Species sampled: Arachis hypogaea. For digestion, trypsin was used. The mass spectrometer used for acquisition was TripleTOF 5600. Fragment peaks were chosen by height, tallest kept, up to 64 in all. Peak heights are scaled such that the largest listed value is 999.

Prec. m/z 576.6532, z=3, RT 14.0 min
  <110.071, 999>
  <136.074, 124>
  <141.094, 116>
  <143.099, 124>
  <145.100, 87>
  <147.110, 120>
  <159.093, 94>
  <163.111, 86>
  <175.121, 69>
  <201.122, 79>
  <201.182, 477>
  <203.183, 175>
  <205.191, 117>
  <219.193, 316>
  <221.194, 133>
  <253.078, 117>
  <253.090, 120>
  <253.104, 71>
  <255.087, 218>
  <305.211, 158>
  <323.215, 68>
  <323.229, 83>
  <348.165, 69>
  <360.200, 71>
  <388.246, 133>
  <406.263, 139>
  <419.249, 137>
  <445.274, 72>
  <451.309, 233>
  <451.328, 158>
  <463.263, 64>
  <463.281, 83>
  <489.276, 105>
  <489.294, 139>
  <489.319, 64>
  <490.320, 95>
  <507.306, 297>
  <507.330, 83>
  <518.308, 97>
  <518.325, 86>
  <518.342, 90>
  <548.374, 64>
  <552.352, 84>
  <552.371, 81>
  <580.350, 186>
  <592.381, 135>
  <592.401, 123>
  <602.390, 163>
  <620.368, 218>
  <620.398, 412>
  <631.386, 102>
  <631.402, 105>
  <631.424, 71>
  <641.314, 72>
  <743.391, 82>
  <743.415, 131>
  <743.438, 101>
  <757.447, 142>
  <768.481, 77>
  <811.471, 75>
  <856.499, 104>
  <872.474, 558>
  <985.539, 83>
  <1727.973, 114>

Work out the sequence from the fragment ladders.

The precursor m/z of 576.6532 at charge 3+ translates to a neutral mass of 1726.938 Da.

y fragments, read from the C-terminus, starting with one water and one proton (19.018):
y1 451.309: +432.291 = K(+304.21)
y2 580.350: +129.041 = E
y3 743.415: +163.065 = Y
y4 856.499: +113.084 = L/I
Delta (MH+ - last y): 871.45 = residues not identified by this step

b fragments, read from the N-terminus, starting with one proton (1.007):
b1 406.263: +405.256 = T with the terminal +304.21
b2 507.306: +101.043 = T
b3 620.398: +113.092 = L/I
b4 757.447: +137.049 = H
b5 872.474: +115.027 = D
b6 985.539: +113.065 = L/I
Step from the final b ion to the whole peptide (MH+ - H2O): 724.40 = residues not identified by this step

Assigned peptide (itraq8)-TTLHDLYEK(itraq8), theoretical mass 1726.972 Da. The steps do not tell L from I, so the letters chosen there are not shown by the ladders.

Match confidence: 99%
Assigned peaks: [(110.07, "H immonium"), (136.07, "Y immonium"), (253.09, "HD internal"), (305.21, "intact tag"), (406.26, "b1"), (451.31, "y1"), (489.29, "b2-18"), (507.31, "b2"), (580.35, "y2"), (592.40, "a3"), (602.39, "b3-18"), (620.40, "b3"), (743.42, "y3"), (757.45, "b4"), (856.50, "y4"), (872.47, "b5"), (985.54, "b6"), (1727.97, "precursor")]